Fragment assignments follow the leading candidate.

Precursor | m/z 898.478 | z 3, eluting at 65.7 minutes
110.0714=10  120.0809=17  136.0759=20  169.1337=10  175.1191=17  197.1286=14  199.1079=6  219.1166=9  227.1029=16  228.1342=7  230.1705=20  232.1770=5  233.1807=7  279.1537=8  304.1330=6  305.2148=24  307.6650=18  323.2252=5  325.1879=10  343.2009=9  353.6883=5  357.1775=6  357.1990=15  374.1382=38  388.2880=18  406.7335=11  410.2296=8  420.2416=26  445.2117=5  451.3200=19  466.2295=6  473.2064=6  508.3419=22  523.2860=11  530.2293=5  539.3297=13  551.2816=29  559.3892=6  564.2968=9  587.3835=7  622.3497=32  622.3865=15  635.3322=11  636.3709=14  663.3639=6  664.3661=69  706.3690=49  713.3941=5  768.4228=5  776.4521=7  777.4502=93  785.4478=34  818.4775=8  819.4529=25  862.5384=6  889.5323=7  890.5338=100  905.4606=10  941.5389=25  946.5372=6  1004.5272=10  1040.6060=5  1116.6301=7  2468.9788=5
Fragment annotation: 136.0759 [imm Y], 199.1079 [int PE-CO], 227.1029 [int PE], 304.1330 [int M[Oxidation]VG], 305.2148 [tag ion], 374.1382 [int PEM[Oxidation]], 420.2416 [b_1], 451.3200 [y_1], 473.2064 [int PEM[Oxidation]V], 508.3419 [y_2], 523.2860 [a_2], 530.2293 [int PEM[Oxidation]VG], 551.2816 [b_2], 622.3865 [y_3], 636.3709 [a_3], 664.3661 [b_3], 768.4228 [y_4-NH3], 777.4502 [b_4], 785.4478 [y_4], 862.5384 [a_5], 890.5338 [b_5], 941.5389 [y_6], 1040.6060 [y_7], 1116.6301 [b_7]
Peptide: [TMTpro]-DMIILPEM[Oxidation]VGSM[Oxidation]VGVYNGK[TMTpro], 0.99
Modified residues: a TMTpro tag on the N-terminus, oxidation on M8, oxidation on M12 and a TMTpro tag on K19
Theoretical neutral mass: 2692.4135 Da
Intensity explained: 57%
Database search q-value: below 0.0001
Protein: Small ribosomal subunit protein uS19 (RPS15, P62841)
Residues: 82-100
Precursor neutral mass: 2692.412 Da

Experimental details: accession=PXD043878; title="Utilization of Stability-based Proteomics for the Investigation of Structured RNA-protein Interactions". Sample organism: Homo sapiens. Conditions of this sample: strain: LNCaP; material: nuclear lysate. The peptides come from proteins digested with trypsin. Fragmentation by HCD; spectra measured on Orbitrap Exploris 480.